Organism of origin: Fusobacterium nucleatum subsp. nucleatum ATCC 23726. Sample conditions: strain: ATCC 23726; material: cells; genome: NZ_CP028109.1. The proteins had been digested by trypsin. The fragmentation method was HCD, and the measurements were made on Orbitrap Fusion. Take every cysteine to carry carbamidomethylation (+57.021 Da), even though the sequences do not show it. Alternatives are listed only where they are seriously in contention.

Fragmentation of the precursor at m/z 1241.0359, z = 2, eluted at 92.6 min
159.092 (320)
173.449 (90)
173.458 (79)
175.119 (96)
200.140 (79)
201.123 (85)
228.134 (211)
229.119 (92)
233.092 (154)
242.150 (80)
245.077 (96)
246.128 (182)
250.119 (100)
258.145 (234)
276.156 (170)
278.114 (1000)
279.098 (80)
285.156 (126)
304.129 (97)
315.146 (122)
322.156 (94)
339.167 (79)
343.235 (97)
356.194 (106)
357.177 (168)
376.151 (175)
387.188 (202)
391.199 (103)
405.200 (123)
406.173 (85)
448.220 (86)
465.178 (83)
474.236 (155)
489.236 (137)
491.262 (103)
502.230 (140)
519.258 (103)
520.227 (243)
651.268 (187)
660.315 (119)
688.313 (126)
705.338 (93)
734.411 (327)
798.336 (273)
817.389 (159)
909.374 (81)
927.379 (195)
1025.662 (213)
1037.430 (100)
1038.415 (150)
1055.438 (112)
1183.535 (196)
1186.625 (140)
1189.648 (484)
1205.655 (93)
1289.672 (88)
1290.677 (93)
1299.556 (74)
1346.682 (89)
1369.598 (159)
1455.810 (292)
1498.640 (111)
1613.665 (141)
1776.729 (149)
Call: YNIGAWYDEADKQEFMDEEK (99%)
Modified residues: none
Chemical formula: C110H153N25O39S
Monoisotopic mass: 2480.0478 Da
Share of listed intensity explained: 60%
Bond coverage: 16 of 19
Precursor neutral mass: 2480.057 Da
Peak annotations:
imm. W 159.09
int. NI-28 200.14
int. NI 228.13
int. IGA 242.15
int. DE 245.08
a2 250.12
y2-18 258.15
y2 276.16
b2 278.11
int. YD 279.10
int. NIG 285.16
int. GAW 315.15
int. NIGA 356.19
y3-18 387.19
b3 391.20
y3 405.20
b4 448.22
int. WYD 465.18
a5 491.26
b5-17 502.23
b5 519.26
y4 520.23
y5 651.27
b6-17 688.31
b6 705.34
y6 798.34
y7-18 909.37
y7 927.38
y8-18 1037.43
y8-17 1038.42
y8 1055.44
y9 1183.54
y11 1369.60
y12 1498.64
y13 1613.67
y14 1776.73